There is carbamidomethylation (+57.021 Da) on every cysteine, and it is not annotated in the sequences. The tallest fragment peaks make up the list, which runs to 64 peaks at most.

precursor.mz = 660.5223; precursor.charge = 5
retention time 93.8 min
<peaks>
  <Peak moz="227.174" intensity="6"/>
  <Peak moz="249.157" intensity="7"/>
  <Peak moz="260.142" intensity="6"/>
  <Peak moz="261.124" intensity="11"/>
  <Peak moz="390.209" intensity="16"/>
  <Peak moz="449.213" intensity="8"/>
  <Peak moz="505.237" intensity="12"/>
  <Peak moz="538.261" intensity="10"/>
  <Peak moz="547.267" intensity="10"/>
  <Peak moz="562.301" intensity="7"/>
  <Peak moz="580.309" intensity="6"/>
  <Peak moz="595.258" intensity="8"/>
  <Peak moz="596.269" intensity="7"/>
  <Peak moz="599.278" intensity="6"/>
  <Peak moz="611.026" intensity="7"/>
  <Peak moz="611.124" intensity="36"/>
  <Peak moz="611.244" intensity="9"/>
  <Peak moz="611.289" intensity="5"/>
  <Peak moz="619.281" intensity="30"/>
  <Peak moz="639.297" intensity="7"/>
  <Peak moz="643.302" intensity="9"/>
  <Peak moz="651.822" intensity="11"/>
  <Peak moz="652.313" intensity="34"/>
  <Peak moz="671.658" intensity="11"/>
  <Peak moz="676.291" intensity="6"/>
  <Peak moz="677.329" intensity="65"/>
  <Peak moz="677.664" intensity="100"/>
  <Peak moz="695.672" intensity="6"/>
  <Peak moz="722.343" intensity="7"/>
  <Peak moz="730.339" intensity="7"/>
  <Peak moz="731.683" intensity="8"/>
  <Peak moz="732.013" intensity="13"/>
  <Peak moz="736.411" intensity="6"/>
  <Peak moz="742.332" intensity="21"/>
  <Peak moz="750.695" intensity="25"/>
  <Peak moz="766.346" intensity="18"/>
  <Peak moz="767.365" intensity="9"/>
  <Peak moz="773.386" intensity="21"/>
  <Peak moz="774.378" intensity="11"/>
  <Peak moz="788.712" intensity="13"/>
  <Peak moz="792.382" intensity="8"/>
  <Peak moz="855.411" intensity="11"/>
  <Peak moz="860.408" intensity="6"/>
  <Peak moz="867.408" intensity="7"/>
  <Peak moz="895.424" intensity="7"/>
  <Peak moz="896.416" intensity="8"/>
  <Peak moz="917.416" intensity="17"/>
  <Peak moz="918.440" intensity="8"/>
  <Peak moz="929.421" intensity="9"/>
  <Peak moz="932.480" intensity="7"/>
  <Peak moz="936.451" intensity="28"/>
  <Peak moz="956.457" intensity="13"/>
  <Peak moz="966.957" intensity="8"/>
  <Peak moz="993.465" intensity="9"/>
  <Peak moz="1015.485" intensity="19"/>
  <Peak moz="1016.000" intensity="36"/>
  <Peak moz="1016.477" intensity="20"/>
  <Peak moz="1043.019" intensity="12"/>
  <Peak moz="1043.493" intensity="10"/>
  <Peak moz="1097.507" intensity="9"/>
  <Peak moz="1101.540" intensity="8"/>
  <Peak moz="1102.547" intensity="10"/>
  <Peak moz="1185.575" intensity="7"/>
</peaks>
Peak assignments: no ion series assigned
Proposed peptides: not identified

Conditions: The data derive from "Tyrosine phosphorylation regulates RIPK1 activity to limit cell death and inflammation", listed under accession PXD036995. Organism(s): Homo sapiens. Sample conditions: strain: HEK293T; material: cells; genotype: overexpression of Flag-tagged human RIPK1; treatment: anti-Flag pull-down of Flag-RIPK1; extract: anti-Flag immunoprecipitate, in-gel tryptic digest. Proteolysis was carried out with trypsin. The measurements used Orbitrap Fusion as the mass spectrometer and HCD for fragmentation.